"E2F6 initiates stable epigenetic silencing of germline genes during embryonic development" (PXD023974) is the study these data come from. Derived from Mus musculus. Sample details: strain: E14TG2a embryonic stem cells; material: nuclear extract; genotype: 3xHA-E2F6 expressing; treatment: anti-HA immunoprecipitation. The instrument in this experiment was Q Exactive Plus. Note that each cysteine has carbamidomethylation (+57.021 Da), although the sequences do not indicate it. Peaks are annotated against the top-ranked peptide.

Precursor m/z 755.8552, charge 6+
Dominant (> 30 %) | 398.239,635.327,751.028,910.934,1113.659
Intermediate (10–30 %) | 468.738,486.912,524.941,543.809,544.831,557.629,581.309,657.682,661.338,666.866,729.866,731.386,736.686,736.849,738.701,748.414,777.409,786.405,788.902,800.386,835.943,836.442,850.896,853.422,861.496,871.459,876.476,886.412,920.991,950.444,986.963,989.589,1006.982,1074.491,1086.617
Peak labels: no assignments
Candidate sequences: unknown
Measured neutral mass: 4529.088 Da